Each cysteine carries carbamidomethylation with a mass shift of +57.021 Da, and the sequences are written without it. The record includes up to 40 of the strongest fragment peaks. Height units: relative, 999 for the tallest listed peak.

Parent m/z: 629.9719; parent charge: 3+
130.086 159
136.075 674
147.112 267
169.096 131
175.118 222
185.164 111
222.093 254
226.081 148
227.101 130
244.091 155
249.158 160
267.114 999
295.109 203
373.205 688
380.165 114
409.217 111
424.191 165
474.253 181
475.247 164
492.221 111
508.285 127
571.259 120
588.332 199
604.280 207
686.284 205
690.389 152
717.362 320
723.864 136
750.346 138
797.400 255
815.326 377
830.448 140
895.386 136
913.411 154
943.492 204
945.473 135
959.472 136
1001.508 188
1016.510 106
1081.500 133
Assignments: 147.11 is y1 +K | 373.21 is y3 +PE | 474.25 is y4 +T | 1001.51 is y9 | 723.86 is y13^2 | 797.40 is y14^2 +F | 295.11 is b2 +MY | 130.09 is y1-NH3 | 267.11 is a2 | 227.10 is int PE | 136.08 is imm(Y)
Call: MYFTSEKGDEILTPEK, 0.90
Modifications: none; Theoretical neutral mass: 1886.8972 Da; Precursor mass error: -1.8 ppm; Share of listed intensity explained: 45%; Bonds covered: 6 of 15; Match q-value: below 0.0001; Neutral mass: 1886.894 Da

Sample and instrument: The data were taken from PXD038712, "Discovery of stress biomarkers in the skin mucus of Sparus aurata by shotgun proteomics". Sample origin: Sparus aurata. Experimental condition: material: skin mucus; treatment: hypoxia. The peptides result from digestion with trypsin. The mass spectrometer was Q Exactive.